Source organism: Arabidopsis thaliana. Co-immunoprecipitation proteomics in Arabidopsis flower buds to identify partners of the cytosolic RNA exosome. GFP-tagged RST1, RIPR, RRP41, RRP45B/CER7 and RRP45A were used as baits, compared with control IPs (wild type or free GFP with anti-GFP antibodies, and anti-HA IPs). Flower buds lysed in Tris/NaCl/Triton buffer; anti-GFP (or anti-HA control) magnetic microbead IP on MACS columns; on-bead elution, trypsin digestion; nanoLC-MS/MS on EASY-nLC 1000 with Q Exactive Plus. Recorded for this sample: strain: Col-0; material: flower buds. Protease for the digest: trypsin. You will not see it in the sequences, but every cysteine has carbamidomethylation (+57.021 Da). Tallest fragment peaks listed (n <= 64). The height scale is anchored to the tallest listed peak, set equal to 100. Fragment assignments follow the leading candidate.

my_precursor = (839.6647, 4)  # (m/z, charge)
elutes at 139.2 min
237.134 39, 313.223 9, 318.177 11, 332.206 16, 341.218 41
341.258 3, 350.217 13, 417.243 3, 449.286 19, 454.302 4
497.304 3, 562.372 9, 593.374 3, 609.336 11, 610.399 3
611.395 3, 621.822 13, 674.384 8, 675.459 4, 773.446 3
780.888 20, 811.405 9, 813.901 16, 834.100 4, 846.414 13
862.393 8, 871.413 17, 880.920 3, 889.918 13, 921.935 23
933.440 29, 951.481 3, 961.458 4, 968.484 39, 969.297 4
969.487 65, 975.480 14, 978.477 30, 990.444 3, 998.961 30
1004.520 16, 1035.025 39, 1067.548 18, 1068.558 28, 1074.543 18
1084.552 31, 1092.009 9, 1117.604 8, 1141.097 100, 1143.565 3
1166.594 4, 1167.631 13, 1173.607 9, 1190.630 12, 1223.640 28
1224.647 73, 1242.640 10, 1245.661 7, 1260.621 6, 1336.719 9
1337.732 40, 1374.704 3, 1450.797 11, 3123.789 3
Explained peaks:
417.243: y5
674.384: y7 +KE
773.446: y8 +V
1004.520: y10 +CA
1117.604: y11 +I
1245.661: y12 +Q
1374.704: y13 +E
780.888: y15^2 +GE
846.414: y16^2 +M
889.918: y17^2 +S
933.440: y18^2 +S
998.961: y19^2 +M
1092.009: y21^2 +SV
318.177: b3 +LGF
862.393: b8
975.480: b9 +I
1074.543: b10 +V
1173.607: b11 +V
880.920: y17-H2O^2
990.444: y19-NH3^2
1242.640: b12-H2O
621.822: b12-H2O^2
Ranking:
1. LGFDEGKDIVVSVMSSMGEEQICAVKEVGGGK | very high, 99%
PTMs: only the fixed ones; Monoisotopic mass: 3354.6146 Da; Error: +4.5 ppm; Bonds covered: 17 of 31; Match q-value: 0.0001
Likely interfering peptide: HVLVILTDMSSYADALREVSAAR (3+), giving b2 237.134, b3 350.217, b4 449.286, b5 562.372, b6 675.459